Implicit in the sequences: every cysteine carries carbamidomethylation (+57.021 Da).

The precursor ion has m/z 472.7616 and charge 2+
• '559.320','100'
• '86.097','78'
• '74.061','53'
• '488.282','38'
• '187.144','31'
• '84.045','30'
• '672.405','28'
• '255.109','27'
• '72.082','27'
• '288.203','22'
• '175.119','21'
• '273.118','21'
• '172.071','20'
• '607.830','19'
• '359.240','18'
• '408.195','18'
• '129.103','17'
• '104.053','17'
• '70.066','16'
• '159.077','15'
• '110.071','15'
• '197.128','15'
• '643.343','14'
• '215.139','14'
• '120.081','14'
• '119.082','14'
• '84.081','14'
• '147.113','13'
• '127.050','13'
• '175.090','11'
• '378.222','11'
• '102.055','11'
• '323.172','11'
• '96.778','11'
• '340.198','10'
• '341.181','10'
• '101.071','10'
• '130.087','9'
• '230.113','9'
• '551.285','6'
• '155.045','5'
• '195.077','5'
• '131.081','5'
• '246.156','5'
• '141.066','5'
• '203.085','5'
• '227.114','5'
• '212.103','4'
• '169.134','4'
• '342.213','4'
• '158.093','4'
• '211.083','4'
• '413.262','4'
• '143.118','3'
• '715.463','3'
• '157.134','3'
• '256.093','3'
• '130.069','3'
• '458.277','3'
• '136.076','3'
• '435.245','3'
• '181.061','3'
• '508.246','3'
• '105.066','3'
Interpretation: GNTLAELAR
Confidence in the match: very strong
Other contenders: n/a
PTMs: none
Molecular formula: C39H69N13O14
Intensity explained: 57%
Backbone bonds with an ion: 7 of 8
Source protein: Ribonuclease 3 (rnc, P0A7Y2)
Observed mass: 943.509 Da
Order not shown by the fragments: G1-N2
Fragment ions:
74.061 → imm. T
84.045 → imm. E-H2O
86.097 → imm. L/I
102.055 → imm. E
155.045 → b2-NH3
158.093 → y1-NH3
172.071 → b2
175.119 → y1
187.144 → int. TL-CO
197.128 → int. TL-H2O
215.139 → int. TL
246.156 → y2
255.109 → b3-H2O
256.093 → b3-NH3
273.118 → b3
342.213 → y3-NH3
359.240 → y3
378.222 → y7-H2O²⁺
435.245 → y8-H2O²⁺
488.282 → y4
559.320 → y5
672.405 → y6

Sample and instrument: Organisms in this study: Escherichia coli and Bacillus subtilis subsp. subtilis 6051-HGW. Experimental condition: strain: K12; material: cells; medium: M9 minimal medium with glucose; treatment: glucose-2-13C labeling; dose: 0% 13C2 glucose (natural abundance). The protease here was trypsin. MS2 spectra: HCD, acquired on Q Exactive Plus.